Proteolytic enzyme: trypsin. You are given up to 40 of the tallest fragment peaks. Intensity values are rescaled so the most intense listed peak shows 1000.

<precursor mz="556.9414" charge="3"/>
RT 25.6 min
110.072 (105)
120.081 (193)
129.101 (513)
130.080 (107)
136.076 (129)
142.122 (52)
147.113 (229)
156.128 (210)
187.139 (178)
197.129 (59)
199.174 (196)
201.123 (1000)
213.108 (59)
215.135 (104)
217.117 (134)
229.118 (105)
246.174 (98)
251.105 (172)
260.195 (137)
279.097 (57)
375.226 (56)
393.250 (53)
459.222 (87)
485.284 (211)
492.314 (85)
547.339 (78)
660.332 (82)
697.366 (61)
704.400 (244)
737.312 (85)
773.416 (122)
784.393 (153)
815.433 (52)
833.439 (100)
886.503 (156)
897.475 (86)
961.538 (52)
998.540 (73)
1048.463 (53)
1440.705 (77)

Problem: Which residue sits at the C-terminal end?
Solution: K, lysine.

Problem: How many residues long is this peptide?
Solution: 14 residues long.

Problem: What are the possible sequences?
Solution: DIDYSNKEPDVFVK (confidence 99%)

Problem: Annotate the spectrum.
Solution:
201.123,a2
129.101,y1-H2O
704.400,y6
147.113,y1
120.081,imm(F)
251.105,internal YS
136.076,imm(Y)
229.118,b2
833.439,y7
459.222,internal SNKE
492.314,y4
1440.705,y12
197.129,y3^2
279.097,internal DY
393.250,y3
961.538,y8
815.433,y7-H2O